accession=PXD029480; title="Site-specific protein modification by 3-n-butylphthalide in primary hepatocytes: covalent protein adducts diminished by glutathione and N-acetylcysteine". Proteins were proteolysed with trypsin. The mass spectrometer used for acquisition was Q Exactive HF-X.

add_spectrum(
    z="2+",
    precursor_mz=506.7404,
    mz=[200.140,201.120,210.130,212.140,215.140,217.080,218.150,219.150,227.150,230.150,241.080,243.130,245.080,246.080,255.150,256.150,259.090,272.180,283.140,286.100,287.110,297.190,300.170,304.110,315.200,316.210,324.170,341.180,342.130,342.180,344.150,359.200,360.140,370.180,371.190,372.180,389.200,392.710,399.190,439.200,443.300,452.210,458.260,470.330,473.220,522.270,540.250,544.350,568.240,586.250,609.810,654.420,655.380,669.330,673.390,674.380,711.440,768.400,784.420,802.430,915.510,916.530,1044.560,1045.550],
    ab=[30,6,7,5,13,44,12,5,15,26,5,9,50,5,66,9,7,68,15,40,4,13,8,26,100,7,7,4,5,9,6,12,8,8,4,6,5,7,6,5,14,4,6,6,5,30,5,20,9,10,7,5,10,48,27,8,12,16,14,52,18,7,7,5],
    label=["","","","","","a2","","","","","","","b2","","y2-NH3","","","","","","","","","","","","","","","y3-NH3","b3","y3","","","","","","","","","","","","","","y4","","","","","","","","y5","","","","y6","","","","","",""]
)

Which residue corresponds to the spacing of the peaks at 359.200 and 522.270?
The gap equals 163.070 and corresponds to tyrosine (Y), which has a residue mass of 163.063.

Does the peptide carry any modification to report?
No modification to report.

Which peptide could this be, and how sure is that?
- DEVFYSPR	fairly high